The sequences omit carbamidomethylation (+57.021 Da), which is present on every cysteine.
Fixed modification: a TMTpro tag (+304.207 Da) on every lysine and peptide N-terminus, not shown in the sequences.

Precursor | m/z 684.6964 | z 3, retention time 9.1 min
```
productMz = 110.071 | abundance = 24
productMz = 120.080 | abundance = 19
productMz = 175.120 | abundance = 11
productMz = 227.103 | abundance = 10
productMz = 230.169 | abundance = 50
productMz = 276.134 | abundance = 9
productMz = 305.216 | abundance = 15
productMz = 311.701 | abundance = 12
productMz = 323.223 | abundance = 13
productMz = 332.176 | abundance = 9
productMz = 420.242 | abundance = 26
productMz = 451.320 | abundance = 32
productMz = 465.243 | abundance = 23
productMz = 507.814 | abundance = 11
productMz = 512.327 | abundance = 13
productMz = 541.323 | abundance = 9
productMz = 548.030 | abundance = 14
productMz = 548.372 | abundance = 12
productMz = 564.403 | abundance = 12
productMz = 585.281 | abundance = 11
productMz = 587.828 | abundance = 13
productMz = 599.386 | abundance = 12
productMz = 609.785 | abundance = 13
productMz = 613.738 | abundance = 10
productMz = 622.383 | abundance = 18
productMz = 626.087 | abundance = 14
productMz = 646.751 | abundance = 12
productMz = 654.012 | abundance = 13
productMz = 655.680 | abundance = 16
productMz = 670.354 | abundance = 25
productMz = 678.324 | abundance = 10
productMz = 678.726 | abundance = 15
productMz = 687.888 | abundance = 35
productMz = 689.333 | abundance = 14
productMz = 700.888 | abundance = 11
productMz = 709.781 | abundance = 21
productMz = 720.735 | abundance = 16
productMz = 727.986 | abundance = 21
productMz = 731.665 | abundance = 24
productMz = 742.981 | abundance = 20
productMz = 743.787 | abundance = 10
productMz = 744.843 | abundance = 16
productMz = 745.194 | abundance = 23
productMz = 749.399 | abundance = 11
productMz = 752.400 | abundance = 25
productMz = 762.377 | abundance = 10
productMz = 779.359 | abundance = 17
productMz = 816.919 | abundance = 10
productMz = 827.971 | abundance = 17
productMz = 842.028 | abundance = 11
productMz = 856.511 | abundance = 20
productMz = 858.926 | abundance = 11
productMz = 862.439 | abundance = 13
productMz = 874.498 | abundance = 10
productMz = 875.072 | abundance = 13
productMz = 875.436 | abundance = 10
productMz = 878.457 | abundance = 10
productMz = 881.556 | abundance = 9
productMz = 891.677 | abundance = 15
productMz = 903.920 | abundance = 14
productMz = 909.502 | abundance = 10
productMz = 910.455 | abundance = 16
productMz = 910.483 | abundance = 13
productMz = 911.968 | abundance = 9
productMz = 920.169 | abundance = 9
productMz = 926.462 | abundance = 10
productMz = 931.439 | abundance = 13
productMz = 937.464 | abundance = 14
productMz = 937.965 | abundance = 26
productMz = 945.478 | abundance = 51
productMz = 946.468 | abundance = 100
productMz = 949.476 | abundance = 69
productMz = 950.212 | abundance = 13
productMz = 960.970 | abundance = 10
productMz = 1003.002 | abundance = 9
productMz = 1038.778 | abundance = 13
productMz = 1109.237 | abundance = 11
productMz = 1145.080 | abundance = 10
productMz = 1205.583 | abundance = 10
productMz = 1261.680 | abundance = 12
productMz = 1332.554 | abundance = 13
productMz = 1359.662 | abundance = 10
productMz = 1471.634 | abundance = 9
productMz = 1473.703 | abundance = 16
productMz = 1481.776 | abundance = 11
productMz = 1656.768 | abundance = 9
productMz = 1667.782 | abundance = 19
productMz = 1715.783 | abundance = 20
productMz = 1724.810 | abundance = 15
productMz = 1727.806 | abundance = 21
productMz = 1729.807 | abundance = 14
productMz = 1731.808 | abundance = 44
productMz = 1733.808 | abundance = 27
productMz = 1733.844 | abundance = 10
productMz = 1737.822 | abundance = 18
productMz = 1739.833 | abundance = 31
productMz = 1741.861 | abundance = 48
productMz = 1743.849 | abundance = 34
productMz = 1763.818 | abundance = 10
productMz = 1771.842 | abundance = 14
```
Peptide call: DEELSCTVVELK and a sodium ion in place of a proton (+21.982 Da), position not fixed by the fragments
Reliability: 40%
Precursor neutral mass: 2051.067 Da
Annotation: 687.888 y9(2+) | 451.320 y1 | 420.242 b1 | 752.400 y10(2+) | 305.216 tag ion | 587.828 y7(2+) | 564.403 y2 | 1261.680 y8 | 507.814 y6(2+) | 678.324 b3 | 816.919 y11(2+) | 878.457 b5

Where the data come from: The sample under study is from Homo sapiens. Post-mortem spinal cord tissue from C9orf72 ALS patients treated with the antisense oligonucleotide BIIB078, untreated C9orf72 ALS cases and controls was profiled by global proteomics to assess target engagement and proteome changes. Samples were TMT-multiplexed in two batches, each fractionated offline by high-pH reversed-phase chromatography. Sample details: run type: fraction series; material: spinal cord tissue; extract: high-pH reversed-phase peptide fraction; fraction: 54. Cleaved with trypsin. Fragmentation by HCD; spectra measured on Orbitrap Astral.